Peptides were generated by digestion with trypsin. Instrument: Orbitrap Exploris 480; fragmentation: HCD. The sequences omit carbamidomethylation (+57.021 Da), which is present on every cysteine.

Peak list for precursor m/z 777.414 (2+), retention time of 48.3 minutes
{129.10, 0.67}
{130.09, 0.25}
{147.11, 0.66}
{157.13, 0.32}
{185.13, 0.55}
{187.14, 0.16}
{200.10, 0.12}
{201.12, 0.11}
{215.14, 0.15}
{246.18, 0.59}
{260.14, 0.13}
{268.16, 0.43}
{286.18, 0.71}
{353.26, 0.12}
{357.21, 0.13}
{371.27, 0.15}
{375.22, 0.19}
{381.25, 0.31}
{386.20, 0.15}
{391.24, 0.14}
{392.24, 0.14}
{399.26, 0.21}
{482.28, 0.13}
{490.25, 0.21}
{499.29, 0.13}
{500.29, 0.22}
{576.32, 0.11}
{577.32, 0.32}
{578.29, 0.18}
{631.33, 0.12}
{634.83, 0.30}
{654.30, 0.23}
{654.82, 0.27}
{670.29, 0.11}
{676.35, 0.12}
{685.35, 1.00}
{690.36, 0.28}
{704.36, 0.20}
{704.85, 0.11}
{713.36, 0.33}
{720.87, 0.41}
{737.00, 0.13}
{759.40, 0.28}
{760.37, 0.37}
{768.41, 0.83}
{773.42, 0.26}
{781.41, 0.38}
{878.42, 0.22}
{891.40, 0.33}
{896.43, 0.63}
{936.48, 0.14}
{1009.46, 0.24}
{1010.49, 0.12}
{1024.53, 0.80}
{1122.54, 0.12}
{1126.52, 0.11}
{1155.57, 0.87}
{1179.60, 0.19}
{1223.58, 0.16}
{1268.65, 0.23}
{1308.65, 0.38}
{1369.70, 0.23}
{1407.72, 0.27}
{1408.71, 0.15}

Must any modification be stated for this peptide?
No.

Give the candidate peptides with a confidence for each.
{"LATLMKDYKDEVK": "99%"}

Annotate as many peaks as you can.
y1 147.11
y2 246.18
y3 375.22
y4 490.25
y6 781.41
y7 896.43
y8 1024.53
y9 1155.57
y9++ 578.29
y10 1268.65
y10++ 634.83
y11 1369.70
y11++ 685.35
y12++ 720.87
b2 185.13
b3 286.18
b4 399.26
b7 773.42
b8 936.48
b10 1179.60
b11 1308.65
b11++ 654.82
b12 1407.72
b12++ 704.36
y1-H2O 129.10
y1-NH3 130.09
y3-H2O 357.21
y7-H2O 878.42
y11-H2O++ 676.35
b3-H2O 268.16
b4-H2O 381.25
a2 157.13
precursor-H2O++ 768.41
int(TL-CO) 187.14
int(TL) 215.14
int(MK) 260.14

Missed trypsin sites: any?
The peptide has 2, after K6 and K9.